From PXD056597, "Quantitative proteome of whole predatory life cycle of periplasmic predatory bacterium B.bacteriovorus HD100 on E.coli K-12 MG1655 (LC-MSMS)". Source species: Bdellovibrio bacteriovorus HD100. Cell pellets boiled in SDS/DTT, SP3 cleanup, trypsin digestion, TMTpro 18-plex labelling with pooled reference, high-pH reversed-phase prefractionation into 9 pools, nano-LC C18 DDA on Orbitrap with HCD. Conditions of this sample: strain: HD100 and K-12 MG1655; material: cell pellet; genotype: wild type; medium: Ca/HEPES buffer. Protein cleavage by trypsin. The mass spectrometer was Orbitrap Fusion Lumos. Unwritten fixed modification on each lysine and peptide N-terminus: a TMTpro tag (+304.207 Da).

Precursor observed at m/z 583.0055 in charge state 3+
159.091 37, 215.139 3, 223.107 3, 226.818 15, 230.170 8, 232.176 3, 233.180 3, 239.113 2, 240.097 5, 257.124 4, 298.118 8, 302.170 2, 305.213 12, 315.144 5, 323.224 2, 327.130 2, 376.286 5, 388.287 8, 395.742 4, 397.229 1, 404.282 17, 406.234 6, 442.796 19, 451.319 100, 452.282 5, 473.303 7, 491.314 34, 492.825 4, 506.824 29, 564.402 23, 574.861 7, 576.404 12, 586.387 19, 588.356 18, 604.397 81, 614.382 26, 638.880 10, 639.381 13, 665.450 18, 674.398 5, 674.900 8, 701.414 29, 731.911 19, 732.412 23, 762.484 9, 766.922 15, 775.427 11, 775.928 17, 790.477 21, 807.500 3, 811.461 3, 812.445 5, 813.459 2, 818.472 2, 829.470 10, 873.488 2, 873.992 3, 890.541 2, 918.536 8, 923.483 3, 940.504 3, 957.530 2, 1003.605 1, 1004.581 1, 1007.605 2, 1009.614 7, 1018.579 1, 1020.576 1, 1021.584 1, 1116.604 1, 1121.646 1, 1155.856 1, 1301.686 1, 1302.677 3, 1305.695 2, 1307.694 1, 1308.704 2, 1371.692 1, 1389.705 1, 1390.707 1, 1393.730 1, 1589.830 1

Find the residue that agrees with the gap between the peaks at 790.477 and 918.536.
The gap comes to 128.059. The residue that fits is glutamine (Q), residue mass 128.059.

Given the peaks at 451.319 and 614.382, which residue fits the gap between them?
With a residue mass of 163.063, tyrosine (Y) matches the gap of 163.063.

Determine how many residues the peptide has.
The peptide has 9 residues.

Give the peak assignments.
  451.319 y1 +K
  614.382 y2 +Y
  701.414 y3 +S
  829.470 y4 +Q
  957.530 y5 +Q
  404.282 b1 +V
  491.314 b2 +S
  604.397 b3 +L
  790.477 b4 +W
  918.536 b5 +Q
  811.461 y4-H2O
  812.445 y4-NH3
  406.234 y4-H2O++
  940.504 y5-NH3
  473.303 b2-H2O
  586.387 b3-H2O
  1116.604 b7-NH3
  376.286 a1
  576.404 a3
  762.484 a4
  890.541 a5
  257.124 internal-QQ
  315.144 internal-WQ
  159.091 imm. W
  305.213 tag ion

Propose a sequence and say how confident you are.
VSLWQQSYK
Confidence: 99%

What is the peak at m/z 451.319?
The peak at m/z 451.319 belongs to y1, i.e. the last residue (K), charge 1+.

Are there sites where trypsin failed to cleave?
The peptide contains none.